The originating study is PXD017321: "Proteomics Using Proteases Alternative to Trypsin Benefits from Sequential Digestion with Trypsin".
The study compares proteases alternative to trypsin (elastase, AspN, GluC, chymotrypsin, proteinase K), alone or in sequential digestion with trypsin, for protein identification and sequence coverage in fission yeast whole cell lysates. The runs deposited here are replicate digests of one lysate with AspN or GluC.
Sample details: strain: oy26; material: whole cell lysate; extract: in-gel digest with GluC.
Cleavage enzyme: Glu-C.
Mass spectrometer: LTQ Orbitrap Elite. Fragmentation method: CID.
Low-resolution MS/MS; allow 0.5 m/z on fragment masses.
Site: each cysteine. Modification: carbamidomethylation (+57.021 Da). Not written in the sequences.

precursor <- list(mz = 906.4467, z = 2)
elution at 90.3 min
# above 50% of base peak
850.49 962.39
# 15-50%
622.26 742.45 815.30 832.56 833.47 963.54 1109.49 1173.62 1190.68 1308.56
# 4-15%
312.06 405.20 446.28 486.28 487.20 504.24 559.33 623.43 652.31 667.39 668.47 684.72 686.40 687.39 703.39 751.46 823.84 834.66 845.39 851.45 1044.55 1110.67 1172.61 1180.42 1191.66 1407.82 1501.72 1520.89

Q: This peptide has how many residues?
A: Length: 15 residues.

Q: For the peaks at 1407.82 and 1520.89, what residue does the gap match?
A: The gap equals 113.07 and corresponds to leucine or isoleucine (L/I), which has a residue mass of 113.08.

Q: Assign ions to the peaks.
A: 962.39 = y8, 850.49 = b7, 622.26 = y5, 832.56 = b7-H2O, 1109.49 = y9, 963.54 = y8 M+1, 742.45 = b13-H2O++, 1190.68 = b10, 1173.62 = b10-NH3, 1308.56 = y11, 751.46 = y6 or b13++, 1172.61 = b10-H2O, 686.40 = b6-NH3, 623.43 = y5 M+1, 851.45 = b7 M+1, 1407.82 = y12, 1110.67 = y9 M+1, 1180.42 = y10, 1501.72 = b13, 486.28 = b4-H2O, 405.20 = b3, 703.39 = b6, 1520.89 = y13, 1044.55 = b9-NH3, 1191.66 = b10 M+1, 504.24 = b4

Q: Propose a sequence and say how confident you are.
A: QYLVKAFPNEPVDYE
Probability: 99%